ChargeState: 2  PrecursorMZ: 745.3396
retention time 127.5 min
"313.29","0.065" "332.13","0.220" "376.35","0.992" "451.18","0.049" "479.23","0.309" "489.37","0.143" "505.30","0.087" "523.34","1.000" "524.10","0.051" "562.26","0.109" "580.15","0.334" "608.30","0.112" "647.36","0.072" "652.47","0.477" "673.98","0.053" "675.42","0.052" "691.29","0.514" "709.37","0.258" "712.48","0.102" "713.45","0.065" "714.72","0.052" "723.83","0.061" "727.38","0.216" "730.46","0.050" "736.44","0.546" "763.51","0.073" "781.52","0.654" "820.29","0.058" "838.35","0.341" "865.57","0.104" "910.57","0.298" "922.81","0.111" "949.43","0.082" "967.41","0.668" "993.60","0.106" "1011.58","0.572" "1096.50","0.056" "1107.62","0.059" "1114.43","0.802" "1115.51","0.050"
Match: [Acetyl]-MRMTM[Oxidation]EEM[Oxidation]K[TMT6plex] [moderate, 70%]; or [Acetyl]-MRM[Oxidation]TMEEM[Oxidation]K[TMT6plex] [very weak, 25%]
The peaks do not settle the modification site.
Source protein: Programmed cell death protein 10 (PDCD10, Q9BUL8)
Taxon: Homo sapiens
Precursor neutral mass: 1488.665 Da
Interpreted peaks for the first candidate:
  523.34 y2+
  376.35 y1+
  1114.43 b8+
  967.41 b7+
  781.52 y4+
  736.44 precursor-H2O++
  691.29 b5-H2O+
  652.47 y3+
  838.35 b6+
  709.37 b5+
  562.26 b4+
  505.30 y2-H2O+
  949.43 b7-H2O+
  763.51 y4-H2O+
  313.29 b2-NH3+
  820.29 b6-H2O+
  1096.50 b8-H2O+
  1115.51 b8+ M+1

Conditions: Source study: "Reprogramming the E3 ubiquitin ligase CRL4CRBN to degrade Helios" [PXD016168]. The sample under study is from Homo sapiens. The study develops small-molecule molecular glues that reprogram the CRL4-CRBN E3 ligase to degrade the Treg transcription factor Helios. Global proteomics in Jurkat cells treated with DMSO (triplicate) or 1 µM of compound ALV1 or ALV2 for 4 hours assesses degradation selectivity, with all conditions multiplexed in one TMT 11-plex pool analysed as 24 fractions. Sample details: run type: fraction series; strain: Jurkat; material: cells; health: T-cell acute lymphoblastic leukemia cell line; time: 4 hours; tmt channels: vehicle (DMSO) x3, ALV1 1 µM, ALV2 1 µM; fraction: 23. Digest: trypsin. The measurements used Orbitrap Fusion Lumos as the mass spectrometer and CID for fragmentation. Fragment masses are of low resolution, good to about 0.5 m/z.